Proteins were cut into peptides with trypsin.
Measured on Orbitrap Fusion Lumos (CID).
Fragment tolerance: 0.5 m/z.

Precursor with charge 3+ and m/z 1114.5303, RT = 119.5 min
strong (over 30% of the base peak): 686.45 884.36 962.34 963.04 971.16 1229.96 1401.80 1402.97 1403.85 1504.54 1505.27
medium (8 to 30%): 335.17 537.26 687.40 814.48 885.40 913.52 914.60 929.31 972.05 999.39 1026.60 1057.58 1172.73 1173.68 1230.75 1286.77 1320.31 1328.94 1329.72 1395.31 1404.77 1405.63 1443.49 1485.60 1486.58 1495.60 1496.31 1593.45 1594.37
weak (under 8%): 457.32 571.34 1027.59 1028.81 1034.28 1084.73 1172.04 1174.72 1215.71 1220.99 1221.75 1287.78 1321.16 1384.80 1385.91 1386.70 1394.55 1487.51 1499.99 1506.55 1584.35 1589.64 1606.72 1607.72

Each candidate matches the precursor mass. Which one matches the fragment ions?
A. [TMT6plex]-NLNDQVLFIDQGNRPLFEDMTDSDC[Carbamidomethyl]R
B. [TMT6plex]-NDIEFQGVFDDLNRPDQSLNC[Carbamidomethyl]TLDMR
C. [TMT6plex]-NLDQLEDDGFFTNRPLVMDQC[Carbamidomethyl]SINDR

Candidate A, [TMT6plex]-NLNDQVLFIDQGNRPLFEDMTDSDC[Carbamidomethyl]R. Matched b and y ion counts: 28 for A, 6 for B and 9 for C.

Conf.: confident
Annotated peaks: 1504.54 b24++; 1229.96 b19++; 971.16 y16++; 1402.97 b22++; 1401.80 b10; 884.36 y7; 686.45 b4; 537.26 y4; 335.17 y2; 1328.94 y22++; 1026.60 b7; 885.40 y7 isotope; 929.31 b14++; 913.52 b6; 814.48 b5; 1485.60 y12; 687.40 b4 isotope; 999.39 y8; 1286.77 b9; 914.60 b6 isotope; 1486.58 y12 isotope; 1443.49 y24++; 1027.59 b7 isotope; 1172.04 b18++; 1584.35 b25++; 1034.28 b16++; 1287.78 b9 isotope; 571.34 b3; 457.32 b2; 1499.99 y25++; 1384.80 b10-NH3